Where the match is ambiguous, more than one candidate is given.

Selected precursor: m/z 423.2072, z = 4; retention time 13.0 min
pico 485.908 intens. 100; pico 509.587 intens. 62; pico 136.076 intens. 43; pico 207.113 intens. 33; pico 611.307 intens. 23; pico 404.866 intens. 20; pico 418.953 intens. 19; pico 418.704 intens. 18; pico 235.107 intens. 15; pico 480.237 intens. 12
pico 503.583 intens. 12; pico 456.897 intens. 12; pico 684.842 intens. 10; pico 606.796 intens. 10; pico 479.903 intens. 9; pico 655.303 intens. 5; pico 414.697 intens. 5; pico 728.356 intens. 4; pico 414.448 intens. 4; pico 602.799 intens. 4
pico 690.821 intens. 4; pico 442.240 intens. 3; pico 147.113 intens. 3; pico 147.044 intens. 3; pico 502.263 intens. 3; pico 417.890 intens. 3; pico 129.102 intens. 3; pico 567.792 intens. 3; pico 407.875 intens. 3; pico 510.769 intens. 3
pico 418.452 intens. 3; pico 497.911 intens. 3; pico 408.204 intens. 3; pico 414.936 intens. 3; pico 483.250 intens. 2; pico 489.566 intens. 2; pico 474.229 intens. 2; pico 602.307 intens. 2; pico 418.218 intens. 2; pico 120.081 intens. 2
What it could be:
1. YASFSNHQRVHTDK	very high
Elemental formula: C73H108N24O23 | Monoisotopic mass: 1688.8019 Da | Precursor error: -1.3 ppm | Bond coverage: 8 of 13 | Order not fixed by the main ion series: Q8-D13
Identified fragments: F immonium 120.081, y1-18 129.102, Y immonium 136.076, y1 147.113, a2 207.113, b2 235.107, y10^3 407.875, p-18^4 418.704, p-17^4 418.953, y7^2 442.240, y11^3 456.897, y12^3 485.908, y13^3 509.587, y8^2 510.769, y9^2 567.792, y10-18^2 602.307, y10-17^2 602.799, y10^2 611.307, y11^2 684.842, y12^2 728.356

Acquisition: The sample: run type: standard. Peptide fragmentation: HCD. The peptides are synthetic standards.